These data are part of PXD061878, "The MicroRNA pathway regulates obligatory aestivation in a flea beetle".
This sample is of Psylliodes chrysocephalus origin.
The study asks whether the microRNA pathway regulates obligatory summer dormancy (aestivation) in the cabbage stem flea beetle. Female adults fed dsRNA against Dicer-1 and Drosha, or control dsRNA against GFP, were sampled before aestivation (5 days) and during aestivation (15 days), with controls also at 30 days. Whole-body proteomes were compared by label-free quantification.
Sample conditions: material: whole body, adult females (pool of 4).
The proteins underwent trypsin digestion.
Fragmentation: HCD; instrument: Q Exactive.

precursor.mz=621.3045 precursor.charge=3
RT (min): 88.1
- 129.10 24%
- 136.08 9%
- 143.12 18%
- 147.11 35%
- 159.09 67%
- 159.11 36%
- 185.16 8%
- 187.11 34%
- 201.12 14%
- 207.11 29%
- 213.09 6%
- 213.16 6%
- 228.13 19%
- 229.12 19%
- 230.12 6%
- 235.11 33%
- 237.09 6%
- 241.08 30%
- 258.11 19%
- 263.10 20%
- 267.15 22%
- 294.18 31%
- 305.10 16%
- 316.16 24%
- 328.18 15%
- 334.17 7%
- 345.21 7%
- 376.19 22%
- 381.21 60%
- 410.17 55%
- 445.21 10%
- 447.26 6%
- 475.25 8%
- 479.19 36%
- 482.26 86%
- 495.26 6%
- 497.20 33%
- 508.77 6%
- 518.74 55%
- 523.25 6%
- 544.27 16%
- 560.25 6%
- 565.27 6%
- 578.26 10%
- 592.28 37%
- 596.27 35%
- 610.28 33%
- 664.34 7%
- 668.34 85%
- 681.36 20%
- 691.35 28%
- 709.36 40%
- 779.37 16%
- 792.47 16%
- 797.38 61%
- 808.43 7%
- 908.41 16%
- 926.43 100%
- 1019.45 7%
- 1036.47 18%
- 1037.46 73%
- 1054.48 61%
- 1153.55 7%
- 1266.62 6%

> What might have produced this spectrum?
VSFFDLVQEEWTSFK
Probability correct: 0.99
Could also be: none close

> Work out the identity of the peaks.
y_7 (926.43); y_4 (482.26); y_5 (668.34); y_8-NH3 (1037.46); Imm-W (159.09); y_6 (797.38); y_8 (1054.48); y_3 (381.21); y_8-H2O++ (518.74); int(FFD) (410.17); b_6 (709.36); a_2 (159.11); y_1 (147.11); b_5 (596.27); b_2 (187.11); int(SFFD) (497.20); int(SF) (235.11); y_2 (294.18); int(SF-CO) (207.11); b_3-H2O (316.16); y_1-H2O (129.10); int(FDL) (376.19); int(FD) (263.10); a_6 (681.36); int(DL) (229.12); int(VQ) (228.13); int(QE) (258.11); y_8-H2O (1036.47); y_6-H2O (779.37); y_7-H2O (908.41); int(DLV) (328.18); int(DL-CO) (201.12); b_5-H2O (578.26); int(FDLV) (475.25); int(LV-CO) (185.16); b_7 (808.43); y_9 (1153.55); b_3 (334.17); int(QE-CO) (230.12); int(FFDL) (523.25); int(LV) (213.16); y_10 (1266.62)

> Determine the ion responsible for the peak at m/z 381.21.
m/z 381.21 is identified as y_3, representing the last 3 residues (SFK), charge 1+.

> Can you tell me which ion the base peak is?
The identity of the m/z 926.43 peak is y_7: the last 7 residues (EEWTSFK), charge 1+.

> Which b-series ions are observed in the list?
b2, b3, b5, b6 and b7.

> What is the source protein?
Cathepsin L (PSYICH_LOCUS10168, A0A9P0D0D5), residues 17 to 31.